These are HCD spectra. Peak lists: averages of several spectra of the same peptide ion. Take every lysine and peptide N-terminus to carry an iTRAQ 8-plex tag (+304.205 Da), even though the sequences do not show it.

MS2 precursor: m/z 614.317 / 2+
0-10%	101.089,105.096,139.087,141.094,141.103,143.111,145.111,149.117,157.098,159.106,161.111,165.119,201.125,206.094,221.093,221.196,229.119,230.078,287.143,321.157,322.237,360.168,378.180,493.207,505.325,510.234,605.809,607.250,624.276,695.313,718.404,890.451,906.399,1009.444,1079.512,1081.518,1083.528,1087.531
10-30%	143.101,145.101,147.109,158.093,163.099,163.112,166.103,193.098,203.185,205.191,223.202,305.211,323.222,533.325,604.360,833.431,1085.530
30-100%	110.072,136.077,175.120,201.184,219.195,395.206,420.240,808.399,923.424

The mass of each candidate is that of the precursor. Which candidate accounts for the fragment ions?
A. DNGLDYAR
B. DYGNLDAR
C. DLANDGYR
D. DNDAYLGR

It is C, DLANDGYR. b and y ions matched: 3 for A, 3 for B, 12 for C and 3 for D.

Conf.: 0.99
Fragment annotation: 136.077 = Y immonium, 158.093 = y1-NH3, 175.120 = y1, 193.098 = internal GY-CO, 221.093 = internal GY, 230.078 = internal ND, 305.211 = cleaved tag, 321.157 = y2-NH3, 378.180 = y3-NH3, 395.206 = y3, 420.240 = b1, 493.207 = y4-NH3, 505.325 = a2, 510.234 = y4, 533.325 = b2, 604.360 = b3, 605.809 = precursor-NH3^2+, 607.250 = y5-NH3, 624.276 = y5, 695.313 = y6, 718.404 = b4, 808.399 = y7, 833.431 = b5, 890.451 = b6